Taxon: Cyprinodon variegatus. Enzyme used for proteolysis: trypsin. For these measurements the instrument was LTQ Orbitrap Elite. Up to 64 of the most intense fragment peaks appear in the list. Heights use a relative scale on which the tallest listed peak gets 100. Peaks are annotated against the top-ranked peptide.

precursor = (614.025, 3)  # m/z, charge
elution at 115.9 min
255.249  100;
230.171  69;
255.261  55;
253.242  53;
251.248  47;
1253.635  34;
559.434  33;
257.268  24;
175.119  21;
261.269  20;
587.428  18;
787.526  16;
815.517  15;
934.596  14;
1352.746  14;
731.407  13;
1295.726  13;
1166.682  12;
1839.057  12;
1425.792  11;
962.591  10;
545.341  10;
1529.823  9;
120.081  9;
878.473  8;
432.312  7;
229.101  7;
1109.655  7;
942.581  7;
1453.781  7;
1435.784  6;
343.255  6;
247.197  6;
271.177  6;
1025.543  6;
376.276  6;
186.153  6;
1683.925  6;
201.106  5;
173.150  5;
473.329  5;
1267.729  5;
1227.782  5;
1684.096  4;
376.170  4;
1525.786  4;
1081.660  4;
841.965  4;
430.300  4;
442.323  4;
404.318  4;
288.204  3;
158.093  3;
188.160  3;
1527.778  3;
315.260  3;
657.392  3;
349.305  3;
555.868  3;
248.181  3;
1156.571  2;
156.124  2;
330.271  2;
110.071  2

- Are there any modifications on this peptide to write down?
  Yes, modified as follows: a TMT 6/10/11-plex tag on the N-terminus and a TMT 6/10/11-plex tag on K1.

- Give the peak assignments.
  175.119: y1+ +R | 288.204: y2+ +L | 545.341: y5+ +GTV | 731.407: y7+ +GE | 878.473: y8+ +F | 1025.543: y9+ +F | 1253.635: y11+ +PM | 587.428: b1+ +(+229.16)-K(+229.16) | 815.517: b3+ +PM | 962.591: b4+ +F | 1109.655: b5+ +F | 1166.682: b6+ +G | 1295.726: b7+ +E | 1352.746: b8+ +G | 1453.781: b9+ +T | 158.093: y1-NH3+ | 271.177: y2-NH3+ | 1435.784: b9-H2O+ | 559.434: a1+ | 787.526: a3+ | 934.596: a4+ | 1081.660: a5+ | 1267.729: a7+ | 1425.792: a9+ | 376.170: PMF internal | 120.081: Imm-F | 230.171: tag ion

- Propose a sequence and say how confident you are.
    (+229.16)-K(+229.16)PMFFGEGTVLR | 99%

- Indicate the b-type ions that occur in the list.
  b1, b3, b4, b5, b6, b7, b8 and b9.

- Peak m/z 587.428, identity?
  The m/z 587.428 peak is b1+, meaning the first residue (K), charge 1+.

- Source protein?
  5'-nucleotidase, cytosolic IIa (A0A3Q2DH82), residues 303 to 314 (shared; other genes: 3).

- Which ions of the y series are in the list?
  y1, y2, y5, y7, y8, y9 and y11.